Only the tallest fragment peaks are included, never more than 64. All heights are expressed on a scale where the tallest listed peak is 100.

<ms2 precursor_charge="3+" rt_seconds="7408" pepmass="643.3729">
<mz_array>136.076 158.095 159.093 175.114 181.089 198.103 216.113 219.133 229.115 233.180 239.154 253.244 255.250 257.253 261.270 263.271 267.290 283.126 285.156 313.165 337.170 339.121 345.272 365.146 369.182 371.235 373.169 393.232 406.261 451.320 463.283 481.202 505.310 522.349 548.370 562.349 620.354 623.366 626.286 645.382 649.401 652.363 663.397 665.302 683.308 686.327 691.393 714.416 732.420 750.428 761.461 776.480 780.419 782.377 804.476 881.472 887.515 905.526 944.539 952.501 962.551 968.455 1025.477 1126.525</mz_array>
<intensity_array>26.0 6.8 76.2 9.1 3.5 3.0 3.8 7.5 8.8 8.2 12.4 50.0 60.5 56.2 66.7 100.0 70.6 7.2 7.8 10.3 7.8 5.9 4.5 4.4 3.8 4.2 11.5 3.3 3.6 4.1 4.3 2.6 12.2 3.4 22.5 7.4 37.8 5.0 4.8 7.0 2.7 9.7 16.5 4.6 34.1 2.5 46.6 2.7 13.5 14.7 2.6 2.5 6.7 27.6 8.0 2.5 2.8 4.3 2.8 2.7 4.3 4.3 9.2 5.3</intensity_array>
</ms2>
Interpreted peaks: 451.320 = y1+, 548.370 = y2+, 463.283 = b2+, 562.349 = b3+, 663.397 = b4+, 750.428 = b5+, 881.472 = b6+, 952.501 = b7+, 645.382 = b4-H2O+, 732.420 = b5-H2O+
Call: (+304.21)-SAVTSMATLVDPK(+304.21)
Posterior probability: 90%
Chemical formula: C72[13C]14H148N16[15N]4O26S
Matched intensity: 10%
Bonds covered: 8 of 12
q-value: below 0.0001
Protein match: Endoglin (Eng, A0A8C2MBV1)
Protein positions: 164-176
Taxon: Cricetulus griseus
Neutral mass: 1927.097 Da
Residues whose order the peaks leave open: S1-A2, T8-D11

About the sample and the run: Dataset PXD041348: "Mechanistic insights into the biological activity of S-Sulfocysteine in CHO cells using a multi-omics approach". Organism: Cricetulus griseus. Proteins were subjected to digestion with trypsin. Run on timsTOF Pro.